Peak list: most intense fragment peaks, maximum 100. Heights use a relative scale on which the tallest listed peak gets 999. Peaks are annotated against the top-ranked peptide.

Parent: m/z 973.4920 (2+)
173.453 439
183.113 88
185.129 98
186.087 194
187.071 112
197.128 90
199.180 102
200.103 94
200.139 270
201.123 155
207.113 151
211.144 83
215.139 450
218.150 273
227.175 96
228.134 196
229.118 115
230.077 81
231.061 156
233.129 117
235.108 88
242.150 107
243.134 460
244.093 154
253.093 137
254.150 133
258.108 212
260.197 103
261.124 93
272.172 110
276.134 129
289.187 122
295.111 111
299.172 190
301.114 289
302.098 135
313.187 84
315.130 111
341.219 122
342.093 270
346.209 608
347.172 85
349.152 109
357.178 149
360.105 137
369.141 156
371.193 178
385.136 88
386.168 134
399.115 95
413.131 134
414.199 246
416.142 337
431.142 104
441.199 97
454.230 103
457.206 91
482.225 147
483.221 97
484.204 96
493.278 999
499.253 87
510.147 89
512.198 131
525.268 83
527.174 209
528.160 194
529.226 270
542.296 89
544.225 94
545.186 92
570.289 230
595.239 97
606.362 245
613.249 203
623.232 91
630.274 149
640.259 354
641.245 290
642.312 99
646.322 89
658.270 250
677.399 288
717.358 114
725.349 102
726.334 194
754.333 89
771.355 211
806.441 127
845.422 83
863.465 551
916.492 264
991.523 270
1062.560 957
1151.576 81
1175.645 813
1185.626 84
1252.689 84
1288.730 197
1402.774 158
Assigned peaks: y2 +AK 218.150, y3 +A 289.187, y4 +G 346.209, y5 +F 493.278, y6 +I 606.362, y7 +A 677.399, y8 +E 806.441, y9 +G 863.465, y10 +Q 991.523, y11 +A 1062.560, y12 +I 1175.645, y13 +I 1288.730, y14 +N 1402.774, b2 +IE 243.134, b5 +N(+0.98)DA 544.225, b6 +N 658.270, b7 +I 771.355, y2-H2O 200.139, y2-NH3 201.123, b6-H2O 640.259, b6-NH3 641.245, b7-NH3 754.333, a2 215.139, a6 630.274, internal-IA 185.129, internal-AN 186.087, internal-DA 187.071, internal-II-CO 199.180, internal-AQ 200.103, internal-II 227.175, internal-NI 228.134, internal-N(+0.98)D 231.061, internal-GEA 258.108, internal-FGA 276.134, internal-ANI 299.172, internal-DAN 301.114, internal-N(+0.98)DA 302.098, internal-IAQ 313.187, internal-QGE 315.130, internal-NII 341.219, internal-EN(+0.98)D-H2O 342.093, internal-FGAA 347.172, internal-EN(+0.98)D 360.105, internal-GEAI 371.193, internal-AQGE 386.168, internal-DANI 414.199, internal-N(+0.98)DAN 416.142, internal-EN(+0.98)DA 431.142
Call: IEN(+0.98)DANIIAQGEAIFGAAK
ID confidence: moderate
Also possible: none

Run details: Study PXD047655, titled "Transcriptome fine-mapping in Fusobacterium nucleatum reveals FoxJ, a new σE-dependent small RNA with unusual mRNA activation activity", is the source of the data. Organism of origin: Fusobacterium nucleatum subsp. nucleatum ATCC 23726. The sample: strain: ATCC 23726; material: cells; genome: NZ_CP028109.1. Digest: trypsin. The peptide ions were fragmented by HCD; the mass spectrometer was Orbitrap Fusion.